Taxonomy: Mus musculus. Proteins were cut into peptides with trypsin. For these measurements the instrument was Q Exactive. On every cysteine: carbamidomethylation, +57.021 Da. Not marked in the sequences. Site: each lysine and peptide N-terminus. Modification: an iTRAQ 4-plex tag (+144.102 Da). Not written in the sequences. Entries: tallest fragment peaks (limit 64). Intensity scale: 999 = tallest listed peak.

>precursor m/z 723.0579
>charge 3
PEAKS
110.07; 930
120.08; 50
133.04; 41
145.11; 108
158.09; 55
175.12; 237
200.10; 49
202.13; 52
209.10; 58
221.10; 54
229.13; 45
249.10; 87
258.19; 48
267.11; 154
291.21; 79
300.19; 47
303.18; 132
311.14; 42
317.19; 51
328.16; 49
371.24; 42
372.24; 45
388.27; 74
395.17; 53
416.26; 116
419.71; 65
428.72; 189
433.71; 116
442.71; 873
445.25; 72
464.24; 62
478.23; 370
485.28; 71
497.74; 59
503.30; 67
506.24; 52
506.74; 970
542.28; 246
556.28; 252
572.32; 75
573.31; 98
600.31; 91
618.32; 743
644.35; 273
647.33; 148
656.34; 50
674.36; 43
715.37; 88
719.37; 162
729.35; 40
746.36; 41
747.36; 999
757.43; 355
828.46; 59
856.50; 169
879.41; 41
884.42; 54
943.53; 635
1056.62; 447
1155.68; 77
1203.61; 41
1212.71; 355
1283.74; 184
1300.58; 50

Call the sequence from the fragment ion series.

Given a precursor m/z of 723.0579 and a charge of 3+, the neutral mass equals 2166.152 Da.

Beginning at water plus a proton (19.018), read the y ions from the C-terminus:
y1 175.12: +156.10 = R
y3 317.19: +142.07 = possibly A + A
y4 445.25: +128.06 = Q
y5 573.31: +128.06 = Q
y6 644.35: +71.04 = A
y7 757.43: +113.08 = L/I
y8 856.50: +99.07 = V
y9 943.53: +87.03 = S
y10 1056.62: +113.09 = L/I
y11 1155.68: +99.06 = V
y12 1212.71: +57.03 = G
y13 1283.74: +71.03 = A
Spacing between the final y ion and MH+: 883.42 = residues left unassigned

b ladder from the N-terminus, baseline proton = 1.007:
b1 202.13: +201.12 = G with the terminal +144.10
b2 303.18: +101.05 = T
b3 416.26: +113.08 = L/I
b4 503.30: +87.04 = S
b5 618.32: +115.02 = D
b6 747.36: +129.04 = E
b7 884.42: +137.06 = H

That gives GTLSDEHAGVLSVLAQQ(142.07 Da)R; these steps do not settle the rest. L is written for L/I.

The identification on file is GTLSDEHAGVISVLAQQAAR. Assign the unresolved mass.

AA accounts for the 142.07 gap (calc. 142.074).
Its calculated mass is 2166.151 Da, and the precursor gives 2166.152.

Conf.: high
Explained peaks: imm(H) at 110.07; tag ion at 145.11; y1-NH3 at 158.09; y1 at 175.12; AQ internal at 200.10; b1 at 202.13; HA internal at 209.10; y2-NH3 at 229.13; EH-H2O internal at 249.10; EH internal at 267.11; VIS internal at 300.19; b2 at 303.18; y3 at 317.19; AQQ internal at 328.16; a3 at 388.27; EHAG internal at 395.17; b3 at 416.26; b7-H2O++ at 433.71; b7++ at 442.71; y4 at 445.25; b8++ at 478.23; b4-H2O at 485.28; b9-H2O++ at 497.74; b4 at 503.30; b9++ at 506.74; b10++ at 556.28; y5 at 573.31; b5-H2O at 600.31; b5 at 618.32; y6 at 644.35; b12-H2O++ at 647.33; b12++ at 656.34; a6 at 719.37; b6-H2O at 729.35; b6 at 747.36; y7 at 757.43; y8 at 856.50; b7 at 884.42; y9 at 943.53; y10 at 1056.62; y11 at 1155.68; y12 at 1212.71; y13 at 1283.74